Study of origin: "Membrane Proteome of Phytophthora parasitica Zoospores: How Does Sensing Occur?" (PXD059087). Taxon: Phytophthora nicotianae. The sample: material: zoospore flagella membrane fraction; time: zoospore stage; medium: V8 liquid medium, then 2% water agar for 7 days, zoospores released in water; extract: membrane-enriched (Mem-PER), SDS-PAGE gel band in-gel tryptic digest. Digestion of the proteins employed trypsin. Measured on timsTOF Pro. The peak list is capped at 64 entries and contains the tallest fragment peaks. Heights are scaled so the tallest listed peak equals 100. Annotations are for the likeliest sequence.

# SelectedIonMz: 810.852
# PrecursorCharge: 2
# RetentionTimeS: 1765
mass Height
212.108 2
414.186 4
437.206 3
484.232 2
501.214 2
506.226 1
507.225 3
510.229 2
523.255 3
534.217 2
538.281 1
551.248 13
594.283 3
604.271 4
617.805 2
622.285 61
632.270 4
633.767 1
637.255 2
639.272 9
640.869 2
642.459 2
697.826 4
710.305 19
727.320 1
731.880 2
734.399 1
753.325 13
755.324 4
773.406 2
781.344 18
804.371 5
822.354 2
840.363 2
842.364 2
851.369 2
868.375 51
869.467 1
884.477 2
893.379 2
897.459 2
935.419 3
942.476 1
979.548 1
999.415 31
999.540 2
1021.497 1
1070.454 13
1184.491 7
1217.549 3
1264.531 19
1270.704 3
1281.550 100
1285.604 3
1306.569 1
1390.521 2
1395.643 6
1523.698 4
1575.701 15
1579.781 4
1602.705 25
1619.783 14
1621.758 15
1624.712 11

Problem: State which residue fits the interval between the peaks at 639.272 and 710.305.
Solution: Gap 71.033: alanine (A), residue mass 71.037.

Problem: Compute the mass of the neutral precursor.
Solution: 1619.689 Da; that is (m/z − 1.00728) times 2.

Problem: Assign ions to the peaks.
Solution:
510.229  y4
639.272  y5
710.305  y6
781.344  y7
868.375  y8
999.415  y9
1070.454  y10
1184.491  y11
1281.550  y12
697.826  y13++
437.206  b4
551.248  b5
622.285  b6
753.325  b7
840.363  b8
804.371  y8-CH4SO
935.419  y9-CH4SO
1217.549  y12-CH4SO
1264.531  y12-NH3
632.270  y12-H2O++
534.217  b5-NH3
604.271  b6-H2O
822.354  b8-H2O
893.379  b9-H2O
523.255  a5
501.214  int PNAMS

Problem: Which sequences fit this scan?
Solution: (pyro)-QDLPNAMSAAEM(ox)TDK, probability 0.99

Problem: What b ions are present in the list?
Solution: b4, b5, b6, b7 and b8.

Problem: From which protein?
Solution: ADP-ribosylation factor (AM587_10016134, A0A0W8BJK9), residues 128 to 142; it is shared, with other genes numbering 3.